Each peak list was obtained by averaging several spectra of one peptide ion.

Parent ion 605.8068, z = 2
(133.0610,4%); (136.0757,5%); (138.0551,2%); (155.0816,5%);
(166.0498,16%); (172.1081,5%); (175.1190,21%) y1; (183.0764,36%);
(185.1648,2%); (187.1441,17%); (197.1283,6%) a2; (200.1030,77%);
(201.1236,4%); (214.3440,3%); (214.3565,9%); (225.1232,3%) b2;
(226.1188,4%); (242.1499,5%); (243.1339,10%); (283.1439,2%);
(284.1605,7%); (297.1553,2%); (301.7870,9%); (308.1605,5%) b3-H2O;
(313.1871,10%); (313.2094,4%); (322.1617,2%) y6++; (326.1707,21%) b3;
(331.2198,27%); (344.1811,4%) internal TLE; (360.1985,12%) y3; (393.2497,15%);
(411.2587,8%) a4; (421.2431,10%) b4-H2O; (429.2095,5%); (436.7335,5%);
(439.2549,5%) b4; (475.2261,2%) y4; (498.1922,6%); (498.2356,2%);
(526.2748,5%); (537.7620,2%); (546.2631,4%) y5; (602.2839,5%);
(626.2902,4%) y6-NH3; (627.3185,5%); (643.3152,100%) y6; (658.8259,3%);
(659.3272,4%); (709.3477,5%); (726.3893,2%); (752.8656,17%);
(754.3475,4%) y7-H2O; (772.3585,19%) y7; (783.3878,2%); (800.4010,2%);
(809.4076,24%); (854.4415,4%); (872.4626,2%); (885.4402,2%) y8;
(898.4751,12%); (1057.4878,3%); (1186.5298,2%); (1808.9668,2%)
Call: E(-18.01)ITLEPADNAR, secure
Elemental formula: C51H83N15O19; Intensity explained: 37%; Protein's organism: Escherichia coli

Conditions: The biological material was derived from Escherichia coli. Spectra were acquired by HCD fragmentation.